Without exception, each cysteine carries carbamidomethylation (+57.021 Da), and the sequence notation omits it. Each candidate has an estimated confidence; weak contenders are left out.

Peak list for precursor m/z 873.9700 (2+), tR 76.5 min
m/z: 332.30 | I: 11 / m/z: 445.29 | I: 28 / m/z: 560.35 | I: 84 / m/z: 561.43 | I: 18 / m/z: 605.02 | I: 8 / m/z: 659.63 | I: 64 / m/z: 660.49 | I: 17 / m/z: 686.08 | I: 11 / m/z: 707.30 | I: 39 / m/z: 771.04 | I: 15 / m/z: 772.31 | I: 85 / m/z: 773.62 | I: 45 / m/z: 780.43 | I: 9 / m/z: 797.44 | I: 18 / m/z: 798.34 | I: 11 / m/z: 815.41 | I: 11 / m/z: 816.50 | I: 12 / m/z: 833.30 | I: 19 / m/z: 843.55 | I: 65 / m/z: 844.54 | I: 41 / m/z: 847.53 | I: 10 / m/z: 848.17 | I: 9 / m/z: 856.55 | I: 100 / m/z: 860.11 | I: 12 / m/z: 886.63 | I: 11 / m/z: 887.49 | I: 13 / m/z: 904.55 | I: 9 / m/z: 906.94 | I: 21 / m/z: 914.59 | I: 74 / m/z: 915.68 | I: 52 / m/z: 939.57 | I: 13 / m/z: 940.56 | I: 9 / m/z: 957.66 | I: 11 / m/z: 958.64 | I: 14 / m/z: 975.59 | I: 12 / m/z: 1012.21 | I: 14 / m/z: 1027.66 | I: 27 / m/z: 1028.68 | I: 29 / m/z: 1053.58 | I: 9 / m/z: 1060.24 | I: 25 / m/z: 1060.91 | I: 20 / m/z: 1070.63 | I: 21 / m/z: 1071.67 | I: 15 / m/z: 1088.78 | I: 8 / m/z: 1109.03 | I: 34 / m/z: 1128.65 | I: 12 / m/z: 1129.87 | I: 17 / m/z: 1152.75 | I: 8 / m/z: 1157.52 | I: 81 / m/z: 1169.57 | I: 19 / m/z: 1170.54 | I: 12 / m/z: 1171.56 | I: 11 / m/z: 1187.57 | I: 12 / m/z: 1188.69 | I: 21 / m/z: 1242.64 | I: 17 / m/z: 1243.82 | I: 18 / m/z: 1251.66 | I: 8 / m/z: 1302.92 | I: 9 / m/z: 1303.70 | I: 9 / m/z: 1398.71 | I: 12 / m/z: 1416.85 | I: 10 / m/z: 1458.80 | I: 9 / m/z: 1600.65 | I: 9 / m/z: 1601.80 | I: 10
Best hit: STTSQNTLAALVDLGQK
P(correct): 99%
Other possibilities: n/a
Modifications: none | Monoisotopic mass: 1745.9159 Da | Precursor error: +5.4 ppm | Backbone bonds with an ion: 10 of 16 | Neutral mass: 1745.925 Da | Order taken from the database: S1-S4, L11-V12, G15-K17
Peak assignments: 332.30 [y3], 445.29 [y4], 560.35 [y5], 561.43 [y5 13C], 686.08 [y13^2+], 772.31 [y7], 815.41 [b8-18], 816.50 [b8-17], 833.30 [b8], 843.55 [y8], 844.54 [y8 13C], 887.49 [b9-17], 904.55 [b9], 914.59 [y9], 915.68 [y9 13C], 975.59 [b10], 1027.66 [y10], 1070.63 [b11-18], 1071.67 [b11-18 13C], 1128.65 [y11], 1169.57 [b12-18], 1170.54 [b12-18 13C], 1187.57 [b12], 1242.64 [y12], 1398.71 [b14-17]

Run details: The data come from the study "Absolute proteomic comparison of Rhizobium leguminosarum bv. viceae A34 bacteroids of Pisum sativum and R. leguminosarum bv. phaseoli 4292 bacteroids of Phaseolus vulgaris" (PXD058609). The sample: material: root nodule bacteroids. Protein cleavage by trypsin. Setup: LTQ Orbitrap, CID. Fragment masses are of low resolution, good to about 0.5 m/z.